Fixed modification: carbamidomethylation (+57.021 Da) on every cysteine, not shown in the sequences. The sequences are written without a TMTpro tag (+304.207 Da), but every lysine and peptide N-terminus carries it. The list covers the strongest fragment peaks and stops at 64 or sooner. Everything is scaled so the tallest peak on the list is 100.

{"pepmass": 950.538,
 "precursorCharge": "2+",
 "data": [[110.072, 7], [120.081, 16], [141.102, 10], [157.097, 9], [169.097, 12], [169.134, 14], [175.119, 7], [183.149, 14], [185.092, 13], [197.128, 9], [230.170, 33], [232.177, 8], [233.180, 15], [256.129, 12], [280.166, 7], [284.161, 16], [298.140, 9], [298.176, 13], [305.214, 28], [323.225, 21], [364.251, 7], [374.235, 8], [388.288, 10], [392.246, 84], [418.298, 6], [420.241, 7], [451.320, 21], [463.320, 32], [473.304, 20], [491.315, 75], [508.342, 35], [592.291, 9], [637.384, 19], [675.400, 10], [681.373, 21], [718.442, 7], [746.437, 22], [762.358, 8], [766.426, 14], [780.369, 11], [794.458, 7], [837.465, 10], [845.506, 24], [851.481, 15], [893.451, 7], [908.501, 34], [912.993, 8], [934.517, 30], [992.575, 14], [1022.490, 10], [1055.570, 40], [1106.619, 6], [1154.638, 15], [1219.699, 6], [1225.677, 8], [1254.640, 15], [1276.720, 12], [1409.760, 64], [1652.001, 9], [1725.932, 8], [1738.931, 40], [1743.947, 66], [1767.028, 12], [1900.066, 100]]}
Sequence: SVPSAVFGGLKDD (almost certain, 99%)
Modifications: only the fixed ones
Elemental formula: C73[13C]14H140N16[15N]4O26
Calculated monoisotopic mass: 1899.0599 Da
Matched intensity: 59%
Bonds covered: 11 of 12
Protein match: Pre-mRNA-splicing factor SYF1 (XAB2, A0A9F2MZ16)
Position in protein: 840-852
Stretches of unproven order: P3-S4
Assignments: immonium F = 120.081; int. PS-CO = 157.097; int. VP-CO = 169.134; int. PS = 185.092; int. VP = 197.128; int. PSA = 256.129; int. VPS = 284.161; tag ion = 305.214; a(1) = 364.251; b(1) = 392.246; a(2) = 463.320; b(2)-H2O = 473.304; b(2) = 491.315; b(4) = 675.400; y(3) = 681.373; a(5) = 718.442; b(5) = 746.437; y(4) = 794.458; b(6) = 845.506; y(5) = 851.481; y(6) = 908.501; b(7) = 992.575; y(7) = 1055.570; b(9) = 1106.619; y(8) = 1154.638; b(10) = 1219.699; y(9) = 1225.677; y(11) = 1409.760; b(11) = 1652.001; b(12) = 1767.028; p = 1900.066

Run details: Source species: Python bivittatus. The sample: material: heart ventricle tissue; mixed: pooled feeding timepoints (TMT multiplex). Enzyme used for proteolysis: trypsin. The experiment used Q Exactive HF-X as its mass spectrometer. Note that fragments of known charge are reported as if singly charged.